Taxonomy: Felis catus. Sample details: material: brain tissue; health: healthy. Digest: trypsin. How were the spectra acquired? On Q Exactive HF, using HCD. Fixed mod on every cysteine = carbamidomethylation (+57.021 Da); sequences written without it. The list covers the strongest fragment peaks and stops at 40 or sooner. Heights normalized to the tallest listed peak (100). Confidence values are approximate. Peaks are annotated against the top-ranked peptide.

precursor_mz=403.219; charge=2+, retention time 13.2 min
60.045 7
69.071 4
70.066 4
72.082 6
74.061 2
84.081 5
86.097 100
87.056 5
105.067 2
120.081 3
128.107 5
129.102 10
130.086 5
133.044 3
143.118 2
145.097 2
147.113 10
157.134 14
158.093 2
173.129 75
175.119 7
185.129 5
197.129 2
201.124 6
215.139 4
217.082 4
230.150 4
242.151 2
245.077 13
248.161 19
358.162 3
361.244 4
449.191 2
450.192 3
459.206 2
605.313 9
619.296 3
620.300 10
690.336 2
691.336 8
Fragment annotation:
y1: 147.113
y2: 248.161
y3: 361.244
y5: 605.313
b2: 201.124
y1-H2O: 129.102
y1-NH3: 130.086
y2-H2O: 230.150
a1: 60.045
a2: 173.129
internal-IT-H2O: 197.129
internal-IT: 215.139
internal-DE-CO: 217.082
internal-DE: 245.077
internal-IDE: 358.162
internal-DEIT: 459.206
imm T: 74.061
imm K-NH3: 84.081
imm L/I: 86.097
Top hit: SIDEITK (prob. 80%) or SLDELTK (prob. 10%)
Precursor neutral mass: 804.423 Da
Probably co-isolated: IAGLCNR, charge 2, m/z 402.22; its peaks: y1 175.119, b2 185.129, b3 242.151, y3 449.191, y5 619.296, y6 690.336